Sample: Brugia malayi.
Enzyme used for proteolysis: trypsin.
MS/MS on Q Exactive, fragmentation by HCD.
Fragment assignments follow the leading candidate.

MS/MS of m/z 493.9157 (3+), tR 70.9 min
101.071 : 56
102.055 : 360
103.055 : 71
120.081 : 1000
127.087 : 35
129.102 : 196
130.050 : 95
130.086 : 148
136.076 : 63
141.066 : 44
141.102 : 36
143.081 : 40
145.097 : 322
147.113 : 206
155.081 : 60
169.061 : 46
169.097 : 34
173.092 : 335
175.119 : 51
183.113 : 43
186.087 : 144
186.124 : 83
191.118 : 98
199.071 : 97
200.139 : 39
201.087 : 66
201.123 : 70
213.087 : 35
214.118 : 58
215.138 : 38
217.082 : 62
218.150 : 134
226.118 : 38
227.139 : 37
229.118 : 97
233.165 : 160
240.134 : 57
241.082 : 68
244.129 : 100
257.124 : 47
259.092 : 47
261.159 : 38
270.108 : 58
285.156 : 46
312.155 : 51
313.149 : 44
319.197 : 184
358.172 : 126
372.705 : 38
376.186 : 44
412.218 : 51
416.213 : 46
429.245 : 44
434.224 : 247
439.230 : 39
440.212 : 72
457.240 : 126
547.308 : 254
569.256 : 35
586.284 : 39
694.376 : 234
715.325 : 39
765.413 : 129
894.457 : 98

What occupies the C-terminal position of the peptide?
It is lysine (K).

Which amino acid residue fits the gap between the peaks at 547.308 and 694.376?
Gap of 147.068 observed, consistent with residue mass 147.068 for phenylalanine (F).

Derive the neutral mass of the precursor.
Neutral mass: 1478.725 Da; formula: (m/z − 1.00728) × 3.

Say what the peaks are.
ion	m/z
y1 +K	147.113
y2 +A	218.150
y3 +T	319.197
y4 +D	434.224
y5 +I	547.308
y6 +F	694.376
y7 +A	765.413
y8 +E	894.457
b2 +TA	173.092
b3 +A	244.129
b4 +N	358.172
b5 +V	457.240
b6 +E	586.284
b7 +E	715.325
y1-H2O	129.102
y1-NH3	130.086
y2-H2O	200.139
y2-NH3	201.123
y4-H2O	416.213
b2-H2O	155.081
b3-H2O	226.118
b5-H2O	439.230
b5-NH3	440.212
b6-NH3	569.256
a2	145.097
a5	429.245
int(AA)	143.081
int(AN)	186.087
int(NV-CO)	186.124
int(DT-H2O)	199.071
int(EA)	201.087
int(NV)	214.118
int(DT)	217.082
int(VE)	229.118
int(FI-CO)	233.165
int(EE-H2O)	241.082
int(AAN)	257.124
int(EE)	259.092
int(FI)	261.159
int(ANV)	285.156
int(FID)	376.186
immonium E	102.055
immonium F	120.081

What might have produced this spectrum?
TAANVEEAFIDTAK
Probability correct: 0.99

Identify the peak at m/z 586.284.
For m/z 586.284, the assignment is b6: the first 6 residues (TAANVE), charge 1+.

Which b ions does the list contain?
b2, b3, b4, b5, b6 and b7.

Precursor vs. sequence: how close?
The theoretical value, m/z 493.9157, yields a relative error of 0.0 ppm.